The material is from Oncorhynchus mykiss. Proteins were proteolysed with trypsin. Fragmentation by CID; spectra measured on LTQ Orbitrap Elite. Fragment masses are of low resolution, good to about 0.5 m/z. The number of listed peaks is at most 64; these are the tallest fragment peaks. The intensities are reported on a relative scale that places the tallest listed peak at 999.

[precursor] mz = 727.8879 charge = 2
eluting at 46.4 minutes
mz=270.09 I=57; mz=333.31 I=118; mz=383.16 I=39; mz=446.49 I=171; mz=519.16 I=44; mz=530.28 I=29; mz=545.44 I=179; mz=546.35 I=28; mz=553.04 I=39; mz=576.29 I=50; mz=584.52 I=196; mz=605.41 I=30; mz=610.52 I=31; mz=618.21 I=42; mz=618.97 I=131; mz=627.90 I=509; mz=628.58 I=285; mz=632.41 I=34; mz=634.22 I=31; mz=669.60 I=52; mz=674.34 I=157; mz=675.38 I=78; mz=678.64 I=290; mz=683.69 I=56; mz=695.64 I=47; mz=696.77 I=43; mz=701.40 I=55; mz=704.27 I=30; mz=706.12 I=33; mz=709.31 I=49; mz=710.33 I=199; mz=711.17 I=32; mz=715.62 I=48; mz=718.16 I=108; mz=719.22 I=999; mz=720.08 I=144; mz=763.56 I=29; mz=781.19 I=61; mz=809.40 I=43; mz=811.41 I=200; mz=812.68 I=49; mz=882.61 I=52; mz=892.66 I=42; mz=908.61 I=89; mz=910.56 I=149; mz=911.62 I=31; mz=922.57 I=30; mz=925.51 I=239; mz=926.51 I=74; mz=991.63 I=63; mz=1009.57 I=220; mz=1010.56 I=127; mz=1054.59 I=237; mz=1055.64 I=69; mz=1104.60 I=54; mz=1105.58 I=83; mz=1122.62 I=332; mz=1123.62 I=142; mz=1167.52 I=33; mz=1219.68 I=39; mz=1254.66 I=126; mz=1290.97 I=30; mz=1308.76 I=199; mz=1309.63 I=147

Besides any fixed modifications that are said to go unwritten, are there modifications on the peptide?
No, nothing to report.

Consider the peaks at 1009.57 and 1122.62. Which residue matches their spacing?
A residue mass of 113.08, that of leucine or isoleucine (L/I), matches the observed gap of 113.05.

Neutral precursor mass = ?
Take the m/z, subtract 1.00728, multiply what remains by 2, and you get 1453.761 Da.

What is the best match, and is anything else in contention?
VTSLENHEVLWK [confident]

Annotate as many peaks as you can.
y2 333.31, y3 446.49, b5 530.28, y4 545.44, y4 13C 546.35, y9 2+ 584.52, y10-H2O 2+ 618.97, y10 2+ 627.90, y5 674.34, y5 13C 675.38, y11 2+ 678.64, precursor-H2O 2+ 719.22, b7-H2O 763.56, y6 811.41, y7-NH3 908.61, b8 910.56, b8 13C 911.62, y7 925.51, y7 13C 926.51, b9-H2O 991.63, b9 1009.57, b9 13C 1010.56, y8 1054.59, y8 13C 1055.64, b10-H2O 1104.60, b10-NH3 1105.58, b10 1122.62, b10 13C 1123.62, y10 1254.66, b11 1308.76, b11 13C 1309.63

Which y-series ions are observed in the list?
y2, y3, y4, y5, y6, y7, y8, y9, y10 and y11.

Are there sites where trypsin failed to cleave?
No, none.

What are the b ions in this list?
b5, b8, b9, b10 and b11.